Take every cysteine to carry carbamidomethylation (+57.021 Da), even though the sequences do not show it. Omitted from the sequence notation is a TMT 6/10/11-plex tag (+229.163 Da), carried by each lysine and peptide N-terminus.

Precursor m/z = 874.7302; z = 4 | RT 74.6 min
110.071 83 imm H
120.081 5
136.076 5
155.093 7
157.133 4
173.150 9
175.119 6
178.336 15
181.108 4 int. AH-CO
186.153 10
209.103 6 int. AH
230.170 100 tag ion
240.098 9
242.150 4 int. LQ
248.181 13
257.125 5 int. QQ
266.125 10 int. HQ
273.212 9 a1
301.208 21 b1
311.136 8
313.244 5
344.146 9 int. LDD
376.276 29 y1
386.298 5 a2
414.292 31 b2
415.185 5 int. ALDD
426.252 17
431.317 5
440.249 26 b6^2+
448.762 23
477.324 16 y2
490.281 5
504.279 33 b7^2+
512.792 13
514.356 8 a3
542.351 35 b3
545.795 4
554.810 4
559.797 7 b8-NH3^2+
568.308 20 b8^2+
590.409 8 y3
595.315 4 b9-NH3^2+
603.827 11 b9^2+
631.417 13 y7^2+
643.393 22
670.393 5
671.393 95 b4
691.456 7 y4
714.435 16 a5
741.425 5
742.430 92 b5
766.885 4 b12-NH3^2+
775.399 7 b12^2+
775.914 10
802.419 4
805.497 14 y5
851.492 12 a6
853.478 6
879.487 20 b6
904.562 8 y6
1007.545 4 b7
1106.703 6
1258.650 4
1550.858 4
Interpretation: ALQEAHQQALDDLQAEEDKVNTLTK
Certainty: 99%
PTMs: only the fixed ones
Calculated monoisotopic mass: 3494.8825 Da
Precursor mass error: +2.6 ppm
Share of listed intensity explained: 77%
Bond coverage: 17 of 24
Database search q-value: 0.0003
Source protein: Myosin-7 (MYH7, P12883)
Location: 998-1022
Organism: Homo sapiens
Observed mass: 3494.892 Da
Residues the ladder does not order: L10-D12, L13-D18

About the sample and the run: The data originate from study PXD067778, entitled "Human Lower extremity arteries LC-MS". Source species: Homo sapiens. Experimental condition: material: lower extremity artery. The protease used was trypsin. Acquisition details: instrument TripleTOF 5600, fragmentation HCD.